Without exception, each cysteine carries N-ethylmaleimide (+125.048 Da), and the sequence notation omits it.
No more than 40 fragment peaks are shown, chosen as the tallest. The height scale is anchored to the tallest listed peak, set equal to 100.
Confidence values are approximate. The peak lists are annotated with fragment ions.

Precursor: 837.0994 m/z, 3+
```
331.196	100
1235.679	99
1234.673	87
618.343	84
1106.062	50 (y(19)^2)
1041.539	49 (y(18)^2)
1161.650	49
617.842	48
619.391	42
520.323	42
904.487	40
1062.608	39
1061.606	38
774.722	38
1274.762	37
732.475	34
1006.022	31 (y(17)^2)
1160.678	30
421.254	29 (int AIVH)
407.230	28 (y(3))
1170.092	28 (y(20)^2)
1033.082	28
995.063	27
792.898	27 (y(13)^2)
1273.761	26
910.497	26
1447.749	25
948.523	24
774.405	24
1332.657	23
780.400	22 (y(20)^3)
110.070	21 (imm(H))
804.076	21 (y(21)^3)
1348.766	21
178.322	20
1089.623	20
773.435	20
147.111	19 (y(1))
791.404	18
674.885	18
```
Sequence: VAQEADVIVHN[Deamidated]GAIVHWVYPYK
Estimated confidence: 0.70
Alternative assignments: something else (confidence 0.30)

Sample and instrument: Organisms in this study: Yarrowia lipolytica and Rhodotorula toruloides. Recorded for this sample: strain: IFO0880; material: cells; method: label-free data-dependent acquisition, Orbitrap Fusion Lumos. The proteins underwent trypsin digestion. The fragmentation method was HCD.